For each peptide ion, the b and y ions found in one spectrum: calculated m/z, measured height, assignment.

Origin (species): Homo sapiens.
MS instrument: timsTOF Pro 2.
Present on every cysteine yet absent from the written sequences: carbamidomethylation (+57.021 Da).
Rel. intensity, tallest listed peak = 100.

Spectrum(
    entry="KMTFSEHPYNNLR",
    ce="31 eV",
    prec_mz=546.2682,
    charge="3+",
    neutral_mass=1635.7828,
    mzs=[776.405,679.352,731.843,516.289,288.203,724.333,618.279,689.331,913.464,638.807],
    intensities=[100,51,49,39,37,37,35,28,28,15],
    ann=["y6","y5","b12(2+)","y4","y2","b6","b10(2+)","y11(2+)","y7","y10(2+)"]
)

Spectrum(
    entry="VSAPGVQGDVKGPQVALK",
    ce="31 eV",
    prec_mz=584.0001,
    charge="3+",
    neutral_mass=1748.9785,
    mzs=[420.769,746.928,696.367,698.401,1239.706,782.446,840.530,331.234,669.891,1054.625,1111.647,620.356,412.219,712.435,470.303,710.383],
    intensities=[100,64,57,52,46,39,35,32,26,25,25,23,21,20,19,9],
    ann=["y8(2+)","y15(2+)","b8","y14(2+)","y12","y16(2+)","y8","y3","y13(2+)","y10","y11","y12(2+)","b5","y7","y9(2+)","b15(2+)"]
)

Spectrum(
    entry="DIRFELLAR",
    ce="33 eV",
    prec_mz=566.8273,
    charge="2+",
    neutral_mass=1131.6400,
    mzs=[601.367,246.156,748.435,385.219,887.499,359.240,532.288,472.324,661.330,774.414],
    intensities=[100,75,60,56,55,36,35,15,13,13],
    ann=["y5","y2","y6","b3","b7","y3","b4","y4","b5","b6"]
)

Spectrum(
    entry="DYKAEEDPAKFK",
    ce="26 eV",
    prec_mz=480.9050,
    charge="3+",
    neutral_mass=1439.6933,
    mzs=[590.366,493.313,295.687,478.230,851.342,736.315,368.661,574.267,1034.515,294.181,517.761,422.276,353.200,705.393,607.272,581.809,663.340,963.478,834.436],
    intensities=[100,69,61,52,34,33,30,29,29,28,28,23,22,22,18,16,16,14,6],
    ann=["y5","y4","y5(2+)","b4","b7","b6","b6(2+)","b10(2+)","y9","y2","y9(2+)","y3","y6(2+)","y6","b5","y10(2+)","y11(2+)","y8","y7"]
)

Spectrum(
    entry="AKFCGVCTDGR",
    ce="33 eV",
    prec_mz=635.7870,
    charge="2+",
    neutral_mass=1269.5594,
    mzs=[1071.435,347.208,663.328,1039.434,608.246,707.314,507.238,924.366,764.336],
    intensities=[100,94,60,60,54,48,33,29,16],
    ann=["y9","b3","b6","b9","y5","y6","b4","y8","y7"]
)

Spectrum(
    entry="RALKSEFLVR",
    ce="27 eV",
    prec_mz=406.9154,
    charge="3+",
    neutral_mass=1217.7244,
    mzs=[534.340,663.382,439.758,274.187,750.414,469.325,341.230,387.271,556.357],
    intensities=[100,87,67,49,38,36,25,22,15],
    ann=["y4","y5","y7(2+)","y2","y6","b4","b3","y3","b5"]
)